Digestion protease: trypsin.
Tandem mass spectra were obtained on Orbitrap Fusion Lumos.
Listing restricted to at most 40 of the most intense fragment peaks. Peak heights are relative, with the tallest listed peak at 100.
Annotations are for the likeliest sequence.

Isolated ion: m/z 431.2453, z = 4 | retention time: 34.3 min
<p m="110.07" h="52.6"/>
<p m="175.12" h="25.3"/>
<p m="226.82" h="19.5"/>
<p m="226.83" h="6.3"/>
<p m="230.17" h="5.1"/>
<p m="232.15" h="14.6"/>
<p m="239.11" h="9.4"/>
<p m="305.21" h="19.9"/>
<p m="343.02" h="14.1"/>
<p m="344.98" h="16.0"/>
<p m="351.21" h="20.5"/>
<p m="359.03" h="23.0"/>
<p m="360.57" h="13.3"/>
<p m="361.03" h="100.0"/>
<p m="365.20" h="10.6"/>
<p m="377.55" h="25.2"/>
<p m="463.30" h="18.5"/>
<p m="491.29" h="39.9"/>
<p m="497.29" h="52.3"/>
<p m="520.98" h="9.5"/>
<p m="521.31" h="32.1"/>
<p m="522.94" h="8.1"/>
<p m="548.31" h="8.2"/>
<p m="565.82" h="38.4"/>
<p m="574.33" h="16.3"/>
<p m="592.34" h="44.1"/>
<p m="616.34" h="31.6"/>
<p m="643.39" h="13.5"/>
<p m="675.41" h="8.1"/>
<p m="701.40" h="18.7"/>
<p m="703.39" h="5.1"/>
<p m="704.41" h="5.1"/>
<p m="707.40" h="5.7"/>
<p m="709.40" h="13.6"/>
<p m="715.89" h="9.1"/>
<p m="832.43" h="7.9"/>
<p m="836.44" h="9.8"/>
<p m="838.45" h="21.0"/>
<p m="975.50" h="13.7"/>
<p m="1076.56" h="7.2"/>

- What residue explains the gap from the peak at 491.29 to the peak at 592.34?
  Gap 101.05: threonine (T), residue mass 101.05.

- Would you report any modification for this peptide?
  Affirmative: a TMTpro tag on the N-terminus and a TMTpro tag on K6.

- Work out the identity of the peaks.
  110.07 → imm. H
175.12 → y1
239.11 → TH internal
305.21 → tag ion
365.20 → b3^2
377.55 → y6^3
463.30 → a1
491.29 → b1
497.29 → y5^2
565.82 → y6^2
574.33 → b2-H2O
592.34 → b2
616.34 → y7^2
701.40 → a3

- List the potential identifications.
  {"(tmtpro)-WTHEQK(tmtpro)ER": "95%"}

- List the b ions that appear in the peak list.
  b1, b2 and b3.

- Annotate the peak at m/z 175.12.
  You are looking at y1 at m/z 175.12, which corresponds to the last residue (R), charge 1+.

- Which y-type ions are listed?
  y1, y5, y6 and y7.